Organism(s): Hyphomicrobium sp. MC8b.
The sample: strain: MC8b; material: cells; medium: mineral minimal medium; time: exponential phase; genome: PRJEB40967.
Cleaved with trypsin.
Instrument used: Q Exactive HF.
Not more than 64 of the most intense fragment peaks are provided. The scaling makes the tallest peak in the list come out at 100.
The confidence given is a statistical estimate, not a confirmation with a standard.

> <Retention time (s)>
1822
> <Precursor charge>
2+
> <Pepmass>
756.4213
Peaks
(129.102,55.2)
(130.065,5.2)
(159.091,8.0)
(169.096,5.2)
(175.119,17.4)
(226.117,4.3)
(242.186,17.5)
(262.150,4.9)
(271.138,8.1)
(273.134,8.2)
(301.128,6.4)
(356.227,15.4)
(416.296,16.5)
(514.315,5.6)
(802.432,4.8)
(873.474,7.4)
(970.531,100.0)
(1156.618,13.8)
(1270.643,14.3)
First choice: LKNWPAAEADLKR
Estimated confidence: 99%
Theoretical neutral mass: 1510.8256 Da
Precursor mass error: +1.6 ppm
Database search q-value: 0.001
From protein: Tetratricopeptide repeat-containing protein (SAMN04488557_2848, A0A1I7NQG7)
Position in protein: 431-443
Measured neutral mass: 1510.828 Da
Assignments: y9 at 970.531, b2 at 242.186, y1 at 175.119, y3 at 416.296, b3 at 356.227, y11 at 1270.643, y10 at 1156.618, int. NW-CO at 273.134, imm. W at 159.091, y8 at 873.474, int. NW at 301.128, int. PA at 169.096, y7 at 802.432